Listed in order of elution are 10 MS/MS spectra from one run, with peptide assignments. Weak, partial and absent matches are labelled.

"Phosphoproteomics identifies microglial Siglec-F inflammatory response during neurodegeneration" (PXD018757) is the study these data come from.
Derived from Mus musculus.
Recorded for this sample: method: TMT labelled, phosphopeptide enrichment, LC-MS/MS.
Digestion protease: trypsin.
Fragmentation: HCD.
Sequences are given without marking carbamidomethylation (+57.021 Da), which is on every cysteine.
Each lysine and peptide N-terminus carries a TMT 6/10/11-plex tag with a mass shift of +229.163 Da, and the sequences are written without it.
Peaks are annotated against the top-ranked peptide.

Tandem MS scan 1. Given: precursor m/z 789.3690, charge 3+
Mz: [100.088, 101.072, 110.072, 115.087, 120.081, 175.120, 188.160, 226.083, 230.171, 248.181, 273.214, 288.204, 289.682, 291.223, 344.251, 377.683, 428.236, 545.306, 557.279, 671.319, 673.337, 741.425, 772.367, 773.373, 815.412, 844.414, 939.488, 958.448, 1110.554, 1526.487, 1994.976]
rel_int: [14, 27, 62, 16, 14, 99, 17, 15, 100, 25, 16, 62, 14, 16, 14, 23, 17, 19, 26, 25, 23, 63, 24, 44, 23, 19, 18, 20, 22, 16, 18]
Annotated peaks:
y_1 +R 175.120
y_2 +L 288.204
y_4 +QE 545.306
y_6 +PV 741.425
b_4 673.337
y_8-H3PO4 939.488
y_10-H3PO4 1110.554
imm. Q 101.072
tag ion 230.171
Shortlist:
  EAENTANQAGNES[+79.9663]PVQELR (confidence 90%)
Modifications: phosphorylation on S13; Error: +4.3 ppm; Bonds covered: 5 of 18; Measured neutral mass: 2365.085 Da

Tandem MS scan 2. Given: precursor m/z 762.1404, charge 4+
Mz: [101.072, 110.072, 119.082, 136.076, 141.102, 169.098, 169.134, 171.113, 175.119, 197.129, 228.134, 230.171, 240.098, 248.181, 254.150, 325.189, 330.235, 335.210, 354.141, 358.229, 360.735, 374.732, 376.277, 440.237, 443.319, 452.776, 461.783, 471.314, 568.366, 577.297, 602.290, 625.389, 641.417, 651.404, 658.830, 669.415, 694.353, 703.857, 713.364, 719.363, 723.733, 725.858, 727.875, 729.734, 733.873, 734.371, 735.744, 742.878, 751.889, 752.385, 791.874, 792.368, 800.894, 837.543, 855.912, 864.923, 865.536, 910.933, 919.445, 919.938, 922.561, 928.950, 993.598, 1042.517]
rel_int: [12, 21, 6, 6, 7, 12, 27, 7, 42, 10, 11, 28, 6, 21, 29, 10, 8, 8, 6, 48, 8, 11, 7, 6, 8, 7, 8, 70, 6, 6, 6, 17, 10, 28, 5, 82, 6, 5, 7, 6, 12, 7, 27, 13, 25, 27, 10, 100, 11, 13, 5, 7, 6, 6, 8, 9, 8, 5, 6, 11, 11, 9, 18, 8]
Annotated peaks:
y_1 +R 175.119
y_3 +QH 440.237
y_4 +H 577.297
y_13²⁺ 791.874
b_1 +Q 358.229
b_2 +L 471.314
b_3 +P 568.366
b_4 +T 669.415
b_6 +PV 865.536
b_7 +G 922.561
b_8 +A 993.598
y_10-H3PO4²⁺ 602.290
y_11-H3PO4²⁺ 658.830
y_12-H3PO4²⁺ 694.353
y_13-H3PO4²⁺ 742.878
b_4-H2O 651.404
a_1 330.235
a_2 443.319
a_4 641.417
a_6 837.543
internal PA-CO 141.102
internal PA 169.098
internal PV-CO 169.134
internal AV 171.113
internal PV 197.129
internal VQ 228.134
internal PVG 254.150
internal PVGA 325.189
imm. Q 101.072
imm. H 110.072
tag ion 230.171
Shortlist:
  QLPTPVGAVQQDPALSS[+79.9663]NREAHQHR (confidence 50%)
  QLPTPVGAVQQDPALS[+79.9663]SNREAHQHR (confidence 50%)
These differ only in where the modification sits.
Measured neutral mass: 3044.532 Da

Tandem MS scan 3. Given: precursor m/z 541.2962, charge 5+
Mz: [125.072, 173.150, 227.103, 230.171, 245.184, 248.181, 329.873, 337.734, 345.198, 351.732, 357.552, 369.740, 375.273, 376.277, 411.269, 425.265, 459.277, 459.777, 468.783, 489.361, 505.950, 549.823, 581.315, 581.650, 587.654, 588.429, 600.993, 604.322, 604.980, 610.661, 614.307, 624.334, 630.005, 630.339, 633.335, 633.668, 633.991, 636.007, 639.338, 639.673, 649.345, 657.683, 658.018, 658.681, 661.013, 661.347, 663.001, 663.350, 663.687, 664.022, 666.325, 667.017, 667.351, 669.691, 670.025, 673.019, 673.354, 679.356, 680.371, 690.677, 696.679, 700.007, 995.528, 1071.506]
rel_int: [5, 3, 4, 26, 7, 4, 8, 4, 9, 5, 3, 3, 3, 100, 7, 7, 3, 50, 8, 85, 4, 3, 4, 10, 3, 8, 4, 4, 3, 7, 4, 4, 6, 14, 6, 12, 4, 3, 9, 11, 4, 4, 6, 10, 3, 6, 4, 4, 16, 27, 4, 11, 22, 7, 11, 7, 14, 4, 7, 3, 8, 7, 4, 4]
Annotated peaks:
y_1 +K 376.277
y_2 +L 489.361
y_2²⁺ 245.184
y_3 +V 588.429
b_1 +D 345.198
b_2²⁺ +K 351.732
b_3²⁺ +F 425.265
b_4-H3PO4²⁺ 459.777
b_8-H3PO4²⁺ 680.371
internal PE 227.103
tag ion 230.171
Shortlist:
  DKFS[+79.9663]PTQDRPESSTVLK (confidence 80%)
  DKFSPT[+79.9663]QDRPESSTVLK (confidence 5%)
These differ only in where the modification sits.
Measured neutral mass: 2701.445 Da

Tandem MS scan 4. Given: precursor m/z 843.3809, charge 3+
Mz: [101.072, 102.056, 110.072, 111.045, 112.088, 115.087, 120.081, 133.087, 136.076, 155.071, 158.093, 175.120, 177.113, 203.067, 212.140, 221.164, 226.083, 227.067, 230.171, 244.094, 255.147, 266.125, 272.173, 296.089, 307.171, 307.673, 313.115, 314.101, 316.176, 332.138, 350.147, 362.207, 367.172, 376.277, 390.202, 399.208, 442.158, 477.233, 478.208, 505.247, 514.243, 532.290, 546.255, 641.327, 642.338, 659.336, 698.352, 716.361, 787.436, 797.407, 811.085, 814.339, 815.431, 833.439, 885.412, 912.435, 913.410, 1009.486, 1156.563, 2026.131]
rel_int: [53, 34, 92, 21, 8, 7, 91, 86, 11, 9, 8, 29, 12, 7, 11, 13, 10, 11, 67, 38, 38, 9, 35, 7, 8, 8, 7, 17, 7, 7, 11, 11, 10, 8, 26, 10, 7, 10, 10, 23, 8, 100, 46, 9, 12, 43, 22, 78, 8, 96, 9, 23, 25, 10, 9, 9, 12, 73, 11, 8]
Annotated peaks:
y_1 +R 175.120
y_2 +P 272.173
y_4 +PY 532.290
y_6 +HQ 797.407
y_6²⁺ 399.208
y_7 +D 912.435
y_8 +P 1009.486
y_8²⁺ 505.247
y_9 +F 1156.563
b_1 +C 390.202
b_2 +S 477.233
b_5 +S[+79.9663]IG 814.339
b_6 +V 913.410
y_1-NH3 158.093
y_2-NH3 255.147
b_3-H3PO4 546.255
b_4-H3PO4 659.336
b_5-H3PO4 716.361
b_6-H3PO4 815.431
a_1 362.207
a_6 885.412
internal DS 203.067
internal QD 244.094
internal HQ 266.125
internal PDH 350.147
internal PDHQ 478.208
imm. Q 101.072
imm. E 102.056
imm. H 110.072
imm. R-NH3 112.088
imm. F 120.081
imm. Y 136.076
tag ion 230.171
Shortlist:
  CSS[+79.9663]IGVQDSEFPDHQPYPR (confidence 95%)
  CS[+79.9663]SIGVQDSEFPDHQPYPR (confidence 5%)
These differ only in where the modification sits.
Modifications: phosphorylation on S3; Error: +6.6 ppm; Bonds covered: 11 of 18; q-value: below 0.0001; Measured neutral mass: 2527.121 Da

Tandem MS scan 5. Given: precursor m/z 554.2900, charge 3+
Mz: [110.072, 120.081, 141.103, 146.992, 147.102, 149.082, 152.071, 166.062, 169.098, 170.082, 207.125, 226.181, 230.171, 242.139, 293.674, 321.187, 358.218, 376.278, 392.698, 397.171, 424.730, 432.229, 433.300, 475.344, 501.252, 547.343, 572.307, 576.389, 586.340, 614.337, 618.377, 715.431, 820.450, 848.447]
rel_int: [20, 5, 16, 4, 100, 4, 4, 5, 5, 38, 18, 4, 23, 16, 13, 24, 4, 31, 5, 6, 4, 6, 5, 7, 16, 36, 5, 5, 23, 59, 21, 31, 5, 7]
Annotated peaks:
y_1 +K 376.278
y_2 +G 433.300
y_3 +N 547.343
b_3 +VEQ 586.340
tag ion 230.171
Shortlist:
  VEQVWY[+79.9663]NGK (confidence 99%)
Modifications: phosphorylation on Y6; Error: +3.3 ppm; Bonds covered: 4 of 8; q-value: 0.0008; Measured neutral mass: 1659.848 Da

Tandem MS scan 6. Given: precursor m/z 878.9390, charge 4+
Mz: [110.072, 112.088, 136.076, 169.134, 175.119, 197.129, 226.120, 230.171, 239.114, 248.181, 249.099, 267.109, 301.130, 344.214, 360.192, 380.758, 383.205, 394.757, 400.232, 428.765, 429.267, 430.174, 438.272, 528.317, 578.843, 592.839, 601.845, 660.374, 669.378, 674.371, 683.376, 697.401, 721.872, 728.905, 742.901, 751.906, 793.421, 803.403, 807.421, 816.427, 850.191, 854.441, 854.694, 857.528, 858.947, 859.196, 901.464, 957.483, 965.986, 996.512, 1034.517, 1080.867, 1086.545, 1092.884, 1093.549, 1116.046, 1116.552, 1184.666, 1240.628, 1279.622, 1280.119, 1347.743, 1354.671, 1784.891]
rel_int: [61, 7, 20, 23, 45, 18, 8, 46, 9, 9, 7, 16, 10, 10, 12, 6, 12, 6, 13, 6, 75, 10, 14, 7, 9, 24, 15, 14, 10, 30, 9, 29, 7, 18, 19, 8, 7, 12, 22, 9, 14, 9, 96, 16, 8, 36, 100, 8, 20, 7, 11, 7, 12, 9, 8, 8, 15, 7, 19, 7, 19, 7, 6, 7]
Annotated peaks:
y_1 +R 175.119
y_3 +PQ 400.232
y_6 +PVT 697.401
y_12²⁺ 721.872
y_13²⁺ +Y 803.403
y_15²⁺ +PV 901.464
y_16²⁺ +E 965.986
y_17²⁺ +H 1034.517
y_18²⁺ +Y 1116.046
y_21²⁺ +PTE 1279.622
b_1 +N 344.214
b_3²⁺ +SK 394.757
y_3-NH3 383.205
y_8-NH3 996.512
y_10-NH3 1240.628
y_11-NH3 1354.671
y_15-NH3 1784.891
b_4-H3PO4 857.528
b_4-H3PO4²⁺ 429.267
b_6-H3PO4²⁺ 528.317
b_7-H3PO4 1184.666
b_7-H3PO4²⁺ 592.839
b_8-H3PO4 1347.743
b_8-H3PO4²⁺ 674.371
b_9-H3PO4²⁺ 742.901
b_10-H3PO4²⁺ 807.421
precursor-H3PO4⁴⁺ 854.441
internal PV-CO 169.134
internal PV 197.129
internal PQ 226.120
internal HE-CO 239.114
internal HE-H2O 249.099
internal HE 267.109
internal YH 301.130
internal PVY 360.192
internal EYH 430.174
imm. H 110.072
imm. R-NH3 112.088
imm. Y 136.076
tag ion 230.171
y_18²⁺ M+1 1116.552
y_21²⁺ M+1 1280.119
Shortlist:
  NSKS[+79.9663]PTEYHEPVYANPFCRPVTPQR (confidence 95%)
Modifications: phosphorylation on S4; Error: +4.4 ppm; Bonds covered: 12 of 24; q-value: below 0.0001; Measured neutral mass: 3511.727 Da

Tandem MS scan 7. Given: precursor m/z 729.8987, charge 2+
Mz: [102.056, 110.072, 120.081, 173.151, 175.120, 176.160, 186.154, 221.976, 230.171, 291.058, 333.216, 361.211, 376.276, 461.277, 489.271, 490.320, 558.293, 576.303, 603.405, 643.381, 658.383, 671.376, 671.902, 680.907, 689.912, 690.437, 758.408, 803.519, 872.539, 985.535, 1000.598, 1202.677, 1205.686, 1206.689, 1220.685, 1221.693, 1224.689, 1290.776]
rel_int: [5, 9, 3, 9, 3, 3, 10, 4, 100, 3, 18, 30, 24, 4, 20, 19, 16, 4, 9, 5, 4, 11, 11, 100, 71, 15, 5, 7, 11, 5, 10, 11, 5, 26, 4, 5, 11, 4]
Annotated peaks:
y_1 +K 376.276
y_2 +N 490.320
y_3 +L 603.405
y_4 +S 690.437
y_5 +L 803.519
b_1 +M 361.211
b_2 +Q 489.271
y_6-H3PO4 872.539
y_7-H3PO4 1000.598
b_3-H3PO4 558.293
b_4-H3PO4 671.376
b_5-H3PO4 758.408
b_7-H3PO4 985.535
a_1 333.216
a_2 461.277
precursor-H3PO4²⁺ 680.907
tag ion 230.171
Shortlist:
  MQS[+79.9663]LSLNK (confidence 99%)
Modifications: phosphorylation on S3; Error: +7.5 ppm; Bonds covered: 7 of 7; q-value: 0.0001; Measured neutral mass: 1457.783 Da

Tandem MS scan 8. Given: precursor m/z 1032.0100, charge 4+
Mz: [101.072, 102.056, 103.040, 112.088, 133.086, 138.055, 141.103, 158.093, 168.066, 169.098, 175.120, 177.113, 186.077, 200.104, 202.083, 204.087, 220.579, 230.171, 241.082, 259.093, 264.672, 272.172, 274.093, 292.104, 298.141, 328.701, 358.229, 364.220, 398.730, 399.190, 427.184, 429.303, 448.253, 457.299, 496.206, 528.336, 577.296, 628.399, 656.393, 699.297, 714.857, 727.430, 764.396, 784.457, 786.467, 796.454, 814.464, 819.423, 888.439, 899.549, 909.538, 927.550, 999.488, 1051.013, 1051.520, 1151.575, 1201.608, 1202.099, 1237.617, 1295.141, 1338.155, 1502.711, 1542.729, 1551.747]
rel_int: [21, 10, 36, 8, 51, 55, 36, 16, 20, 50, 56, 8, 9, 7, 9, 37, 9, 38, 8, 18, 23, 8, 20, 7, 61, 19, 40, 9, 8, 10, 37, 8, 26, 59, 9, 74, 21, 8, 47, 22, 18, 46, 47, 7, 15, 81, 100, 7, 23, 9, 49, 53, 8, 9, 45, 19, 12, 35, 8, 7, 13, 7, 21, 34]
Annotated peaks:
y_1 +R 175.120
y_4 +TAT 448.253
y_5 +E 577.296
y_7 +IE 819.423
b_1 +Q 358.229
b_2 +V 457.299
b_3 +A 528.336
b_4 +Q 656.393
b_5 +A 727.430
b_6 +S 814.464
b_7 +I 927.550
y_1-NH3 158.093
y_8-H3PO4 888.439
y_13-H3PO4²⁺ 714.857
y_14-H3PO4²⁺ 764.396
y_20-H3PO4²⁺ 1051.013
y_23-H3PO4²⁺ 1201.608
b_6-H2O 796.454
b_7-H2O 909.538
a_2 429.303
a_4 628.399
a_6 786.467
a_7 899.549
internal PA-CO 141.103
internal PA 169.098
internal AQ 200.104
internal SN 202.083
internal EE-H2O 241.082
internal EE 259.093
internal PAE 298.141
internal PAEE 427.184
imm. Q 101.072
imm. E 102.056
imm. R-NH3 112.088
tag ion 230.171
Shortlist:
  QVAQASIPAEESNATTVSTQAADVPTRADS[+79.9663]IEETATR (confidence 85%)
Modifications: phosphorylation on S30; Error: +8.7 ppm; Bonds covered: 11 of 36; Measured neutral mass: 4124.011 Da

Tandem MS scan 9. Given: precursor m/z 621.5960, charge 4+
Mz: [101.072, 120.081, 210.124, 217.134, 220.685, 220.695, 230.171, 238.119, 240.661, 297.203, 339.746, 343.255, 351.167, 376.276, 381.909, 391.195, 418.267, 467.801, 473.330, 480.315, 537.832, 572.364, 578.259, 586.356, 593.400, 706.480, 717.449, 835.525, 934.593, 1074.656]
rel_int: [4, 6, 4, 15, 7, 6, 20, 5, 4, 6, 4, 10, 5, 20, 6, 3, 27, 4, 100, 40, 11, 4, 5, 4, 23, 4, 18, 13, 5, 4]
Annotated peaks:
y_1 +K 376.276
y_2 +P 473.330
y_4 +PF 717.449
b_1 +L 343.255
b_2 +H 480.315
b_2²⁺ 240.661
b_3 +I 593.400
b_3²⁺ 297.203
b_4 +I 706.480
b_5 +E 835.525
b_5²⁺ 418.267
b_6 +V 934.593
b_6²⁺ 467.801
b_8-H3PO4 1074.656
b_8-H3PO4²⁺ 537.832
b_9-H3PO4²⁺ 586.356
imm. Q 101.072
imm. F 120.081
tag ion 230.171
Shortlist:
  LHIIEVGT[+79.9663]PPTGNQPFPK (confidence 99%)
Modifications: phosphorylation on T8; Error: +6.4 ppm; Bonds covered: 9 of 17; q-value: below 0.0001; Measured neutral mass: 2482.355 Da

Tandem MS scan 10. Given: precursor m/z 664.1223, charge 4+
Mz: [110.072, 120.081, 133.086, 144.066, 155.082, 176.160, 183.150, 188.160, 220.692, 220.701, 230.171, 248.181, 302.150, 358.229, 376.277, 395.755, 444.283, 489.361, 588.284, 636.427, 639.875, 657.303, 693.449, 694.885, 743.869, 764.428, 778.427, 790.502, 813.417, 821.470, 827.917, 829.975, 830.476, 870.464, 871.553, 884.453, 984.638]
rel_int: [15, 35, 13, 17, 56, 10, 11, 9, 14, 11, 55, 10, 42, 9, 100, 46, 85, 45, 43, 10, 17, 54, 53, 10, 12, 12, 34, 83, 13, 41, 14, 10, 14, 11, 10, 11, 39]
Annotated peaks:
y_1 +K 376.277
y_2 +I 489.361
y_3 +F 636.427
y_4 +G 693.449
y_5 +P 790.502
y_5²⁺ 395.755
y_6²⁺ +P 444.283
b_1 +Q 358.229
b_3 +DD 588.284
b_4-H3PO4 657.303
b_13-H3PO4²⁺ 778.427
internal GP 155.082
internal PGF 302.150
imm. F 120.081
tag ion 230.171
Shortlist:
  QDDS[+79.9663]PPRPIIGPALPPGFIK (confidence 99%)
Modifications: phosphorylation on S4; Error: +5.8 ppm; Bonds covered: 8 of 19; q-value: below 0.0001; Measured neutral mass: 2652.460 Da